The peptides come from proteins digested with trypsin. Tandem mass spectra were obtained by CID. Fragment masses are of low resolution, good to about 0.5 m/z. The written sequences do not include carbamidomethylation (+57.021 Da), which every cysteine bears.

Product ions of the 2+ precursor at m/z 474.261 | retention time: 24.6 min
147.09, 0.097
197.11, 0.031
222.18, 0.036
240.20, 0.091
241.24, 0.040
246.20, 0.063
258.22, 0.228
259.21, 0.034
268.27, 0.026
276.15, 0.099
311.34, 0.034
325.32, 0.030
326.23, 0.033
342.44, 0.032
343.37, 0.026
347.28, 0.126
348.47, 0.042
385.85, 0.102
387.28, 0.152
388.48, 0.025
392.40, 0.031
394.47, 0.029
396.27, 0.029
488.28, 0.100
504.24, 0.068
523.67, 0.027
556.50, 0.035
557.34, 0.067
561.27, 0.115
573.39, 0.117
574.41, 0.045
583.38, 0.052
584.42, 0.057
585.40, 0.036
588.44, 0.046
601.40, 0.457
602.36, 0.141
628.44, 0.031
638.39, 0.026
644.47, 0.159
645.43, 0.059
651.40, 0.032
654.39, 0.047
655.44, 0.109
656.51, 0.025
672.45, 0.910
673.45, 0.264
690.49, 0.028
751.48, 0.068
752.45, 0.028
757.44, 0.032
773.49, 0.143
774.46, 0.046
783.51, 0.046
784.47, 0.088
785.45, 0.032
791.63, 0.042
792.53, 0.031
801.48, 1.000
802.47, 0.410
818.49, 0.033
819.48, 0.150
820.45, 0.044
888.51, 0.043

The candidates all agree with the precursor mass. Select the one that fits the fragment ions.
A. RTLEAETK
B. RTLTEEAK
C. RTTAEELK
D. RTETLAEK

Selected: D, RTETLAEK. In terms of matched b and y ions, the counts are 6 for A, 8 for B, 7 for C and 13 for D.

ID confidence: confident, 99%
Fragment assignments: 147.09: y1; 276.15: y2; 347.28: y3; 561.27: y5; 690.49: y6; 396.27: y7++; 258.22: b2; 387.28: b3; 488.28: b4; 601.40: b5; 672.45: b6; 801.48: b7; 240.20: b2-H2O; 583.38: b5-H2O; 584.42: b5-NH3; 654.39: b6-H2O; 655.44: b6-NH3; 783.51: b7-H2O; 784.47: b7-NH3; 573.39: a5; 644.47: a6; 773.49: y7-H2O or a7; 388.48: b3 13C; 602.36: b5 13C; 656.51: b6-NH3 13C; 785.45: b7-NH3 13C; 802.47: b7 13C